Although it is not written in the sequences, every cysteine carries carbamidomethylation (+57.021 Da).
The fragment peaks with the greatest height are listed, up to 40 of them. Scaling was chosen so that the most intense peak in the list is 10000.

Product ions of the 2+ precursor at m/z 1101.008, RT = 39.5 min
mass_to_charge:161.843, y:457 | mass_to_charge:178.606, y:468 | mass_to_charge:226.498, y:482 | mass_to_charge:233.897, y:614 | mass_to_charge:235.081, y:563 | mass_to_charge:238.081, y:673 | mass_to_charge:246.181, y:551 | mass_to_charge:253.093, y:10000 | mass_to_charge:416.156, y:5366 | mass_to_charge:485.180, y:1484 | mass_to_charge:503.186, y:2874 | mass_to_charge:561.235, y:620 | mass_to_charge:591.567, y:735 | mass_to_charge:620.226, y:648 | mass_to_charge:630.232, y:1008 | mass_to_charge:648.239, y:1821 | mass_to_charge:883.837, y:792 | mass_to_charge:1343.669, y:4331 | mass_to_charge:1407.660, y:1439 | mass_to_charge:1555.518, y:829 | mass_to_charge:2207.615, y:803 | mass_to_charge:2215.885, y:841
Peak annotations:
* 246.181 = y2
* 1407.660 = y13
* 253.093 = b2
* 416.156 = b3
* 503.186 = b4
* 1343.669 = y13-64
* 235.081 = b2-18
* 485.180 = b4-18
* 648.239 = b5-18
Interpretation: DHYSYKPAETSM(+15.99)SAEELVK
Probability: 0.90
Formula: C95H145N23O35S
Calculated mass: 2199.9994 Da
Matched intensity: 76%
Backbone bonds with an ion: 5 of 18
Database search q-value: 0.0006

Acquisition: Sample details: organism: Bacillus sp. The enzyme used for digestion was trypsin.